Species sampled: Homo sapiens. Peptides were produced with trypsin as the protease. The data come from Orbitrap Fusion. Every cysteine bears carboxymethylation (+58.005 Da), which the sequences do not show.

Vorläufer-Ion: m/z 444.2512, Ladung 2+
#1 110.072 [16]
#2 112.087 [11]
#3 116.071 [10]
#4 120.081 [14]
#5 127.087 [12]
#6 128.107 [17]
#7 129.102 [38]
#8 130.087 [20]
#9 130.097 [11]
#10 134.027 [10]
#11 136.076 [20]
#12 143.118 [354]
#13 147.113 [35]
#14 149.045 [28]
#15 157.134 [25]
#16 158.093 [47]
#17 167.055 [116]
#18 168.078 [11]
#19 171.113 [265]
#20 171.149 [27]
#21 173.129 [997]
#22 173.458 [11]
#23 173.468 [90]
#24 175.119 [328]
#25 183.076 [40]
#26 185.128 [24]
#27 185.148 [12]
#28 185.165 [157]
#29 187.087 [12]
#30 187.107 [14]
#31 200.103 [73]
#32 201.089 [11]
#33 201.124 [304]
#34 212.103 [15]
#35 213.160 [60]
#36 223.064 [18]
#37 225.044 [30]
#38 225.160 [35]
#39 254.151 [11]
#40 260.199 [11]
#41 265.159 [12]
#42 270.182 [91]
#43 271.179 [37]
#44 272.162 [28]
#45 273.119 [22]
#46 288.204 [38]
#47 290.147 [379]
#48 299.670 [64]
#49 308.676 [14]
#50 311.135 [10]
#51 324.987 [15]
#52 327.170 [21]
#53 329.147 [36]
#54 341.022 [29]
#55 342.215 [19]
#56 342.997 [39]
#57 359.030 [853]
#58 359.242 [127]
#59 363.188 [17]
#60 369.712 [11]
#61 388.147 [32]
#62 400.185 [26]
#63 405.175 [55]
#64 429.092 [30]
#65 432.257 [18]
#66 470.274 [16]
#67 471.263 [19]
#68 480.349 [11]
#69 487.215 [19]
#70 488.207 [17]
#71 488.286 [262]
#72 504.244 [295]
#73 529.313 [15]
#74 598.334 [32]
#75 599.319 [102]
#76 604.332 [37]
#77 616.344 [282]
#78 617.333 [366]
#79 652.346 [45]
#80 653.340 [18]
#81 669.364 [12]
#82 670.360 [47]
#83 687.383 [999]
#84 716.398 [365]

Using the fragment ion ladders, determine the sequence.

Neutral precursor mass: 886.488 Da, from m/z 444.2512 at charge 2+.

y series from the C-terminal end, starting value H2O + H+ (19.018):
y1 175.119: +156.101 = R
y2 288.204: +113.085 = L/I
y3 359.242: +71.038 = A
y4 488.286: +129.044 = E
y5 616.344: +128.058 = Q
y6 687.383: +71.039 = A
Remaining mass between the last y ion and MH+: 200.11 = a gap that may be L/I + S, or T + V (this step gives no order)

In the b series, reading runs from the N-terminus and begins at a proton (1.007):
b2 201.124: +200.117 = a gap that may be L/I + S, or T + V (this step gives no order)
b3 272.162: +71.038 = A

These steps get as far as <200.117>AQEALR, leaving the gaps open. Leu and Ile weigh the same, so both are written L.

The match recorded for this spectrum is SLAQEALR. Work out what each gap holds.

200.117 = SL (calculated 200.116)
The peptide's calculated mass is 886.487 Da.

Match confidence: 0.99
Fragment matches: 112.09 immonium R-NH3, 157.13 internal LA-CO, 158.09 y1-NH3, 173.13 a2, 175.12 y1, 183.08 internal EA-H2O, 185.13 internal LA, 200.10 internal AQ, 201.09 internal EA, 201.12 b2, 254.15 b3-H2O, 271.18 y2-NH3, 272.16 b3, 288.20 y2, 299.67 y5-H2O^2, 308.68 y5^2, 311.14 internal AQE-H2O, 329.15 internal AQE, 342.22 y3-NH3, 359.24 y3, 400.19 internal AQEA, 470.27 y4-H2O, 471.26 y4-NH3, 488.29 y4, 598.33 y5-H2O, 599.32 y5-NH3, 616.34 y5, 669.36 y6-H2O, 670.36 y6-NH3, 687.38 y6